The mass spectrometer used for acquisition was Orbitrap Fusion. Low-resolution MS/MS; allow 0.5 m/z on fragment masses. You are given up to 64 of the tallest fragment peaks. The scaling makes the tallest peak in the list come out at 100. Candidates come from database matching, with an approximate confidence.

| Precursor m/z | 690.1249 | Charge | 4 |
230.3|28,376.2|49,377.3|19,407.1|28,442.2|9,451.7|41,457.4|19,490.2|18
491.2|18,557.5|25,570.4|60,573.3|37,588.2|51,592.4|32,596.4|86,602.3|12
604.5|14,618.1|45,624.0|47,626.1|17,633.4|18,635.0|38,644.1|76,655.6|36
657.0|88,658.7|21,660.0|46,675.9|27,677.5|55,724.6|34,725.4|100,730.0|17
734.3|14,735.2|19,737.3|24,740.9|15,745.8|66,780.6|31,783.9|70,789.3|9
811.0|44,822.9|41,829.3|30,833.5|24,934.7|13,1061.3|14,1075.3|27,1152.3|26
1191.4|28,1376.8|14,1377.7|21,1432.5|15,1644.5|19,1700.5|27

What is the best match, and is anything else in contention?
[TMT6plex]-NILPM[Oxidation]T[Phospho]PVWAPVPNLNADLK[TMT6plex] (99%)

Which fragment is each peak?
376.2  y1
451.7  y6++
457.4  b2
557.5  y8++
570.4  b3
596.4  b8++
604.5  y3
655.6  y10++
675.9  b10-H3PO4++
724.6  b11-H3PO4++ or b10++
783.9  y12++
789.3  y5
822.9  b12++
833.5  y13++
1075.3  b7-NH3
1191.4  b8 or b19++
1377.7  b9
1644.5  b12